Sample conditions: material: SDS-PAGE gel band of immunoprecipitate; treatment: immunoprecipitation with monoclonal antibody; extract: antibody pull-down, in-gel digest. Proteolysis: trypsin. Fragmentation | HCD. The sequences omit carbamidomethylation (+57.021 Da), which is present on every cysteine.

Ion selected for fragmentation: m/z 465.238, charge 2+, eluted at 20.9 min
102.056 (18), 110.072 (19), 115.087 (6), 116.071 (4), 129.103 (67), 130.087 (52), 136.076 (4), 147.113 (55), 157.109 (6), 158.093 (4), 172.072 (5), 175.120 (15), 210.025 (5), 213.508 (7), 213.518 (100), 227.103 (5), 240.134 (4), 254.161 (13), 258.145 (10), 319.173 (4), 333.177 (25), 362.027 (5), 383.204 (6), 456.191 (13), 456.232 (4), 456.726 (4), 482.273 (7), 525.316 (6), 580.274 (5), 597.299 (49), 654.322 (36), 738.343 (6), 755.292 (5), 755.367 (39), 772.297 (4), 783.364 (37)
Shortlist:
- RPEVDGEK	0.99
Formula: C38H64N12O15
Theoretical neutral mass: 928.4614 Da
Matched intensity: 66%
Backbone bonds with an ion: 6 of 7
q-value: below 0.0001
Neutral mass: 928.461 Da
Fragment assignments: y1 147.113; y3 333.177; b2 254.161; b3 383.204; b4 482.273; b5 597.299; b6 654.322; b7 783.364; y1-H2O 129.103; y1-NH3 130.087; y2-H2O 258.145; b5-NH3 580.274; a7 755.367; p-H2O 2+ 456.232; p-NH3 2+ 456.726; int. PE 227.103; immonium E 102.056